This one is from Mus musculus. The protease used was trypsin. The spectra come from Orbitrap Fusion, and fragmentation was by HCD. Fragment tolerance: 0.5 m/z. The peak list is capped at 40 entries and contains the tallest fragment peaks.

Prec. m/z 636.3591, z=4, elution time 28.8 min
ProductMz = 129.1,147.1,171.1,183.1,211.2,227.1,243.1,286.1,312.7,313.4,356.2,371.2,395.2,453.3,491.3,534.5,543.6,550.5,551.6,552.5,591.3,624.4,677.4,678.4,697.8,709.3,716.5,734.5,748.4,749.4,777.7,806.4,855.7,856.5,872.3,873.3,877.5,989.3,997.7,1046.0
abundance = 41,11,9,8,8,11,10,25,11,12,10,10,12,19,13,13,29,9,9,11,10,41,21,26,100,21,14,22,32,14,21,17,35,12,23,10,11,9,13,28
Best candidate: KNPLPPSVGVADKKEETQPPVALK [0.90]
PTMs: none
Mass error: -3.7 ppm
Matched intensity: 49%
Bonds covered: 7 of 23
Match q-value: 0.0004
Residues the ladder does not order: K1-N2, P3-L4, P6-V8, G9-V10, A11-Q18, P19-L23
Peak assignments: y1-H2O at 129.1; y1 at 147.1; b4++ at 227.1; b2 at 243.1; y6++ at 312.7; b4 at 453.3; b5 at 550.5; y6 at 624.4; y20+++ at 697.8; b14++ or b7-H2O at 716.5; b7 or y7-H2O at 734.5; y14++ at 777.7; y16++ at 855.7; y20++ at 1046.0